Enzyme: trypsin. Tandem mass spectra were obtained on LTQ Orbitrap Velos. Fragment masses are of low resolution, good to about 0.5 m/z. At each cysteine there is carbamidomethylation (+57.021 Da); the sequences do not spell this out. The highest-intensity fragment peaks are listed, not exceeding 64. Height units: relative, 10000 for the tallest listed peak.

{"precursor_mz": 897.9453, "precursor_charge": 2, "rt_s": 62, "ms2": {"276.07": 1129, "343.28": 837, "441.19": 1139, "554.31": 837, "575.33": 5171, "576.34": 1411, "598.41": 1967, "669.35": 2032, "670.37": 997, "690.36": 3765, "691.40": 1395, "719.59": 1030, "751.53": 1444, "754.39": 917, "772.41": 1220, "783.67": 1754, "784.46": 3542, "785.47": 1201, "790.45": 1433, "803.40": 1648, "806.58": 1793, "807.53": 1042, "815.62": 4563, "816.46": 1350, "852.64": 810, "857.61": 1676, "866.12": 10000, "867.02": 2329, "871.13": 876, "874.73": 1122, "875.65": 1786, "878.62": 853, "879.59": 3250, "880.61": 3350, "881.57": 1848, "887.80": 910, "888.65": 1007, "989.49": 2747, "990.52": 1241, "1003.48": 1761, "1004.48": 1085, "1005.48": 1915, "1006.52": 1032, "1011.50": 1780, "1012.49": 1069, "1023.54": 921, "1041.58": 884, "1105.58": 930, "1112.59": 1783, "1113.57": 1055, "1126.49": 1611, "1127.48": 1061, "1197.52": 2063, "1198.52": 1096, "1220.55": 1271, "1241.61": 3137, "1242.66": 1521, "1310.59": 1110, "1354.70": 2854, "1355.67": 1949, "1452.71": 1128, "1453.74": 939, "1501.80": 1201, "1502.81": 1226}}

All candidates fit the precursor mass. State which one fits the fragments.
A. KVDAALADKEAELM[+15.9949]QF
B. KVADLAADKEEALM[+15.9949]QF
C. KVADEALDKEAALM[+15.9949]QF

A, namely KVDAALADKEAELM[+15.9949]QF. Tally of matched b and y ions: 20 for A, 16 for B and 9 for C.

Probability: 0.99
Identified fragments:
y3	441.19
y4	554.31
y6	754.39
y8	1011.50
y9	1126.49
y10	1197.52
y11	1310.59
y13	1452.71
b3	343.28
b6	598.41
b7	669.35
b10	1041.58
b11	1112.59
b12	1241.61
b13	1354.70
b14	1501.80
b14²⁺	751.53
b15²⁺	815.62
y2-H2O	276.07
b10-H2O	1023.54
b8 or y14²⁺	784.46
b7 isotope	670.37
y8 isotope	1012.49
b11 isotope	1113.57
y9 isotope	1127.48
y10 isotope	1198.52
b12 isotope	1242.66
b13 isotope	1355.67
y13 isotope	1453.74
b14 isotope	1502.81